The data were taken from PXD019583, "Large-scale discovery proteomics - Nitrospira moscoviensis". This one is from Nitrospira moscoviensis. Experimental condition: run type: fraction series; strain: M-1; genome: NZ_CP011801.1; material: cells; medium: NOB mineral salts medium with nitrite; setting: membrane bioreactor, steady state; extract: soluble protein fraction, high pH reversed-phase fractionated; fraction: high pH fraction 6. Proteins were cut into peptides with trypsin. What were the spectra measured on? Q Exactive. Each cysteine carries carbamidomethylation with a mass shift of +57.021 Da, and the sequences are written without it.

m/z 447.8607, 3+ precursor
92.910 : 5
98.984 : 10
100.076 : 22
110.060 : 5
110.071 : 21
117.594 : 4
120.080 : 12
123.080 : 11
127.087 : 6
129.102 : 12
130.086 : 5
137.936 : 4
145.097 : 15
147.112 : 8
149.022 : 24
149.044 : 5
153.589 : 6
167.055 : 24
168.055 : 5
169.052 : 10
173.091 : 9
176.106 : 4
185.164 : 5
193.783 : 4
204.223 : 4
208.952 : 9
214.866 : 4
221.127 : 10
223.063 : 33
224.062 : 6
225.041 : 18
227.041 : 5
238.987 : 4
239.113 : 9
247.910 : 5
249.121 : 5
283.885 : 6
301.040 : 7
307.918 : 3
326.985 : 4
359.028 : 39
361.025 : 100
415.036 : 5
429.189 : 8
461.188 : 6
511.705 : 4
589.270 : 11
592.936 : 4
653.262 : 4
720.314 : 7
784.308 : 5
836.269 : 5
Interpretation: ATFTHMACM(+15.99)QK
Chance of being right: 0.90
Runners-up: ATFTHM(+15.99)ACMQK (prob. 0.05)
Positional isomers that this scan does not fully resolve.
Monoisotopic mass: 1340.5675 Da; Backbone bonds with an ion: 4 of 10; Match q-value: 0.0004; From protein: Bifunctional chorismate mutase/prephenate dehydratase (pheA, A0A0K2G777); Position in protein: 99-109; Order taken from the database: A1-T2, F3-T4, M6-Q10
Peak annotations (first sequence):
- immonium H, 110.071
- immonium F, 120.080
- y1-18, 129.102
- y1-17, 130.086
- a2, 145.097
- y1, 147.112
- b2, 173.091
- y7-64(2+), 429.189
- y7(2+), 461.188
- y5-64, 589.270
- y6-64, 720.314
- y6, 784.308